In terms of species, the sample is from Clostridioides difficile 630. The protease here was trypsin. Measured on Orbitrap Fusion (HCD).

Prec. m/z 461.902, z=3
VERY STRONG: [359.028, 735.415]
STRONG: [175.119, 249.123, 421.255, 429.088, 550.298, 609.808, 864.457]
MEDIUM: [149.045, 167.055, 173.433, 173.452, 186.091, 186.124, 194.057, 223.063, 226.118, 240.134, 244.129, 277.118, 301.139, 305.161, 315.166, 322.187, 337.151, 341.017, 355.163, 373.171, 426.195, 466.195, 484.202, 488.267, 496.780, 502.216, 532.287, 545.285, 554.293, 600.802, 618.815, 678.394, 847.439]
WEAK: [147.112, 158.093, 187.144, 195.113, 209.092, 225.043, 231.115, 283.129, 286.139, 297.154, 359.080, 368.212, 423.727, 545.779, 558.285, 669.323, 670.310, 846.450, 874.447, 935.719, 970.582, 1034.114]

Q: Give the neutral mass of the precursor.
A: From (m/z − 1.00728) × 3 we get 1382.684 Da.

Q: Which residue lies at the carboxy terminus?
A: Arginine, R.

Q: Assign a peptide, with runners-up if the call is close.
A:
#1 FEDKEGKEVFR (0.99)

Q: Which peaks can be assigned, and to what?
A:
m/z 158.093: y1-NH3
m/z 175.119: y1
m/z 186.124: internal GK
m/z 244.129: internal DK
m/z 249.123: a2
m/z 277.118: b2
m/z 297.154: internal KEG-H2O
m/z 305.161: y2-NH3
m/z 315.166: internal KEG
m/z 322.187: y2
m/z 355.163: internal EDK-H2O
m/z 368.212: y6++
m/z 373.171: internal EDK
m/z 421.255: y3
m/z 423.727: y7-H2O++
m/z 488.267: y8-NH3++
m/z 496.780: y8++
m/z 502.216: internal EDKE
m/z 532.287: y4-H2O
m/z 545.285: y9-H2O++
m/z 545.779: y9-NH3++
m/z 550.298: y4
m/z 554.293: y9++
m/z 609.808: y10-H2O++
m/z 618.815: y10++
m/z 678.394: y5
m/z 735.415: y6
m/z 846.450: y7-H2O
m/z 864.457: y7

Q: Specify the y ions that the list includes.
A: y1, y2, y3, y4, y5, y6, y7, y8, y9 and y10.

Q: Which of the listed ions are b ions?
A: b2.